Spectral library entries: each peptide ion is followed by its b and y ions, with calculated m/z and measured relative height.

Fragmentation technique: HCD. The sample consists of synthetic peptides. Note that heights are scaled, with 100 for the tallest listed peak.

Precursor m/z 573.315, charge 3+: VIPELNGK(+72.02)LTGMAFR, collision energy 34
175.119 31 y1
213.160 30 b2
262.636 1 y4²⁺
322.187 20 y2
341.671 2 y6²⁺
393.224 22 y3
439.255 1 b4
462.263 3 b8²⁺
524.265 18 y4
581.286 75 y5
682.334 100 y6
753.393 7 y13²⁺
795.418 62 y7
923.520 2 b8
995.534 7 y8
1052.556 18 y9
1166.599 19 y10
1279.683 16 y11
1408.725 6 y12

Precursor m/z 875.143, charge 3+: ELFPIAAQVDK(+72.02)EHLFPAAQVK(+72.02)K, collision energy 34
147.113 35 y1
243.134 88 b2
347.229 63 y2
390.202 11 b3
446.297 20 y3
574.356 13 y4
645.393 12 y5
813.483 100 y7
960.551 54 y8
977.026 32 y16²⁺
1012.544 87 y17²⁺
1025.536 12 b18²⁺
1069.086 16 y18²⁺
1073.635 12 y9
1117.613 41 y19²⁺
1210.694 26 y10
1539.853 15 y12
1550.785 10 b13
1654.880 10 y13

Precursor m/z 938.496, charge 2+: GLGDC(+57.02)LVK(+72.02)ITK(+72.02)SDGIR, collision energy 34
171.113 13 b2
175.119 29 y1
228.134 4 b3
288.203 7 y2
343.161 10 b4
345.224 49 y3
460.251 3 y4
503.192 7 b5
547.283 16 y5
747.400 20 y6
848.447 65 y7
961.531 58 y8
1161.647 100 y9
1260.716 53 y10
1373.800 17 y11

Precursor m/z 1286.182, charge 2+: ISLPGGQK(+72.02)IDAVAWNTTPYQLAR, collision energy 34
175.119 57 y1
201.123 11 b2
246.156 6 y2
314.207 6 b3
359.240 9 y3
487.299 8 y4
653.362 46 b7
747.415 87 y6
848.462 18 y7
853.478 6 b8
949.510 20 y8
1063.553 45 y9
1129.582 8 y20²⁺
1249.632 61 y10
1320.670 100 y11
1419.738 37 y12
1490.775 35 y13
1605.802 53 y14
1718.886 16 y15

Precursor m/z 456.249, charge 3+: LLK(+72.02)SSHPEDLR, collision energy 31
175.119 13 y1
227.175 10 b2
288.203 100 y2
315.166 16 y5²⁺
369.711 1 b6²⁺
383.696 7 y6²⁺
403.230 3 y3
427.212 7 y7²⁺
427.292 5 b3
470.728 14 y8²⁺
514.324 1 b4
532.273 5 y4
540.272 2 b9²⁺
570.786 62 y9²⁺
627.328 19 y10²⁺
629.325 52 y5
766.384 8 y6
940.448 12 y8
1140.564 1 y9

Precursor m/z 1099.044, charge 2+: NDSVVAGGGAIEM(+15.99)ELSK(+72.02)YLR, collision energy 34
175.119 90 y1
230.077 100 b2
288.203 26 y2
317.109 48 b3
451.266 34 y3
738.414 31 y5

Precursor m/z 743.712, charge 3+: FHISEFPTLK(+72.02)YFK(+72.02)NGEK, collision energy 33
147.113 35 y1
285.135 46 b2
398.219 35 b3
447.220 41 y4
614.293 16 b5
647.336 44 y5
761.362 68 b6
794.404 70 y6
957.468 100 y7
959.462 18 b8
1072.546 24 b9
1270.668 11 y9
1272.662 13 b10

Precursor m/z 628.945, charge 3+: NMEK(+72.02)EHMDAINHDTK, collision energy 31
147.113 42 y1
246.091 41 b2
248.160 100 y2
307.648 4 y5²⁺
363.187 19 y3
364.190 8 y6²⁺
375.133 16 b3
399.709 3 y7²⁺
500.246 88 y4
522.743 3 y9²⁺
544.213 5 b8²⁺
575.249 11 b4
591.272 37 y10²⁺
614.289 38 y5
655.793 15 y11²⁺
693.295 1 b11²⁺
704.292 1 b5
727.373 9 y6
755.851 48 y12²⁺
798.410 18 y7
819.338 3 b13²⁺
820.373 63 y13²⁺
841.351 7 b6
885.893 20 y14²⁺
913.437 28 y8
1044.478 32 y9
1087.418 4 b8
1181.537 7 y10
1271.539 2 b10
1310.579 5 y11

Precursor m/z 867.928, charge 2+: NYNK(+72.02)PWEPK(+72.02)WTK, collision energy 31
147.113 13 y1
248.160 5 y2
278.114 35 b2
392.156 27 b3
434.240 22 y3
551.254 3 b8²⁺
572.295 14 y8²⁺
592.273 22 b4
634.356 1 y4
672.353 6 y9²⁺
689.325 4 b5
731.409 82 y5
744.351 3 b10²⁺
860.451 12 y6
875.405 2 b6
1004.447 4 b7
1046.531 7 y7
1143.583 100 y8
1343.699 6 y9
1457.742 6 y10
1588.743 1 b11

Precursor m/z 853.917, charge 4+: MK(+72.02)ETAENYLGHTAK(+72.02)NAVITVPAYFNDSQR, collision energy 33
175.119 4 y1
303.178 1 y2
332.164 13 b2
390.210 8 y3
438.692 1 b7²⁺
461.206 6 b3
505.237 1 y4
520.224 2 b8²⁺
549.254 14 y9²⁺
562.254 2 b4
573.607 2 b14³⁺
576.766 1 b9²⁺
598.788 1 y10²⁺
611.621 2 b15³⁺
619.279 5 y5
633.291 2 b5
635.300 14 b16³⁺
724.330 1 b12²⁺
739.700 1 b19³⁺
759.848 3 b13²⁺
762.334 2 b6
766.348 6 y6
859.906 5 b14²⁺
876.377 3 b7
916.928 11 b15²⁺
929.411 11 y7
952.446 23 b16²⁺
1000.448 7 y8
1001.981 2 b17²⁺
1039.440 2 b8
1097.501 100 y9
1152.524 1 b9
1196.569 3 y10
1297.617 7 y11
1410.701 3 y12
1447.652 1 b12
1518.689 3 b13
1718.805 1 b14

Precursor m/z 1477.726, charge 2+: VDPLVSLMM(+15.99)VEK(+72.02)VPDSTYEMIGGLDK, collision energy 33
147.113 20 y1
262.140 25 y2
312.155 36 b3
425.239 53 b4
432.245 16 y4
489.267 61 y5
524.308 28 b5
602.351 23 y6
611.340 26 b6
724.424 14 b7
733.391 39 y7
855.464 45 b8
862.434 26 y8
1002.500 32 b9
1213.577 24 y11
1425.657 100 y13
1524.725 19 y14